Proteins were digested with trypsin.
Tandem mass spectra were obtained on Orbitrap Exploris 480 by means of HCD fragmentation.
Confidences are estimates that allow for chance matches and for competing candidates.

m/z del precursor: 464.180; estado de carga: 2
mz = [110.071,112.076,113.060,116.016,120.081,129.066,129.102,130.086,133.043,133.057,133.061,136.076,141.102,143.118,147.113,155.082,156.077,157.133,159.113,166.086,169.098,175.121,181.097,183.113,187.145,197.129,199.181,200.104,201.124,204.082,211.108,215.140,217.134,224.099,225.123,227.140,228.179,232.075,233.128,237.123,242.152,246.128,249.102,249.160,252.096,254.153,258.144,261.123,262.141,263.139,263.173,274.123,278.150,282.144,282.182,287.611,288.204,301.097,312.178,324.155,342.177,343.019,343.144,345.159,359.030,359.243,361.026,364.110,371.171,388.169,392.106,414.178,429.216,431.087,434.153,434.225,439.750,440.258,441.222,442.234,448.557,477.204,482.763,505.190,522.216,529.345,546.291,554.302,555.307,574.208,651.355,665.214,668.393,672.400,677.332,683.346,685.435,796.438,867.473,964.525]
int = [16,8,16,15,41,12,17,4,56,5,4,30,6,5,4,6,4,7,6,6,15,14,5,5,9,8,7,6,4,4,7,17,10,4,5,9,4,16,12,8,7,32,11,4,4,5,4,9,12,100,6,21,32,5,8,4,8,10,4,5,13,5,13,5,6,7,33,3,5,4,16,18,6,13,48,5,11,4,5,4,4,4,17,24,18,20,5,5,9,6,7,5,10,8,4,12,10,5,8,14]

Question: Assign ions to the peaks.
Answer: 120.081 immonium F; 133.043 a1; 166.086 y1; 246.128 a2; 263.139 y2; 274.123 b2; 345.159 int(LC[+57.0215]A); 392.106 int(C[+57.0215]AC[+57.0215]); 434.153 b3; 505.190 b4; 665.214 b5

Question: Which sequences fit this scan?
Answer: C[+57.0215]LC[+57.0215]AC[+57.0215]PF
Estimated confidence: 90%